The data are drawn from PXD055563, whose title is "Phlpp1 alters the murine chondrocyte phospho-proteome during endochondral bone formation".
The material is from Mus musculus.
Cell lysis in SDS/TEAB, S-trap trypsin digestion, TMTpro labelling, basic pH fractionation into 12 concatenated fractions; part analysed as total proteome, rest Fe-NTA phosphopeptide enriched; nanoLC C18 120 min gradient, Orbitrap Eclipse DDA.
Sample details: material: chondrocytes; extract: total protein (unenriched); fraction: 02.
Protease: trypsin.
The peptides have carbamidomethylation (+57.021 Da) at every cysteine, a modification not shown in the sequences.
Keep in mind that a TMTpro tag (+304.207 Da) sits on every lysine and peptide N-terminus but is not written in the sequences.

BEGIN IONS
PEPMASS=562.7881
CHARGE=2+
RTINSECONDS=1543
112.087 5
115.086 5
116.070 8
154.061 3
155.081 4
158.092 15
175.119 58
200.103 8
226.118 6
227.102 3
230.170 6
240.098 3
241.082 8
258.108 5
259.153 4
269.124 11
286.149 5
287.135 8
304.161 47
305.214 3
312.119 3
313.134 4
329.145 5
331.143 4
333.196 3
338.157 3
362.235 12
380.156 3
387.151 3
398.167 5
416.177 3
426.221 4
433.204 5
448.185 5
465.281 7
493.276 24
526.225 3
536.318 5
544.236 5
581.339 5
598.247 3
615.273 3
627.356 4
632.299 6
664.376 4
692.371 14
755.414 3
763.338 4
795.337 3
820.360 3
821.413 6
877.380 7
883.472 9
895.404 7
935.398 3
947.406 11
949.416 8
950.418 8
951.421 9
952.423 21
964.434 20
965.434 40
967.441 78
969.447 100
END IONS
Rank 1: GMAQEER [very high, 98%]
Modified residues: only the fixed ones
Chemical formula: C39[13C]7H78N12[15N]2O16S
Theoretical neutral mass: 1123.5616 Da
Mass error: -0.0 ppm
Protein: ATP-dependent RNA helicase DDX39A (Ddx39a, Q8VDW0)
Protein positions: 319-325
Neutral mass: 1123.562 Da
Fragment annotation: 112.087 immonium R-NH3; 158.092 y1-NH3; 175.119 y1; 286.149 y2-H2O; 287.135 y2-NH3; 304.161 y2; 305.214 tag ion; 329.145 internal AQE; 331.143 internal MAQ; 362.235 b1; 387.151 internal QEE; 416.177 y3-NH3; 433.204 y3; 465.281 a2; 493.276 b2; 536.318 a3; 544.236 y4-NH3; 615.273 y5-NH3; 632.299 y5; 664.376 a4; 692.371 b4; 763.338 y6; 821.413 b5